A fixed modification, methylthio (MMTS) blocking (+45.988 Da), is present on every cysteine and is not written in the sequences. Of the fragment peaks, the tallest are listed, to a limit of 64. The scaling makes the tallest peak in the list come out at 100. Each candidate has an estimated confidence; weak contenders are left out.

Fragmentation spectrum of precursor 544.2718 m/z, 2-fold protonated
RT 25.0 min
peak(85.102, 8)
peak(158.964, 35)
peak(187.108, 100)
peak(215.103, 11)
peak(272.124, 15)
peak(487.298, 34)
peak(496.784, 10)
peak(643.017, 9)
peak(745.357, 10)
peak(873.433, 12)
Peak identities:
187.108  a2
215.103  b2
272.124  b3
487.298  y4
873.433  y8
Putative peptide: DVGAEEPSRK
Confidence: highly likely
Molecular formula: C44H74N14O18
Calculated monoisotopic mass: 1086.5306 Da
Share of listed intensity explained: 71%
Bond coverage: 3 of 9
Protein: ATPase family AAA domain-containing protein 5 (ATAD5, Q96QE3)
Residues: 1287-1296
Protein's organism: Homo sapiens
Observed mass: 1086.529 Da

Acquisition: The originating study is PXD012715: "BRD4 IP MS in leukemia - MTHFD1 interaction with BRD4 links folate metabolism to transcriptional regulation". Sample from Homo sapiens. Experimental condition: material: nuclear extract of leukemia cells; treatment: anti-BRD4 pull-down; extract: BRD4 immunopurification, on-bead digest. Protease used: trypsin. Acquisition: HCD on Q Exactive.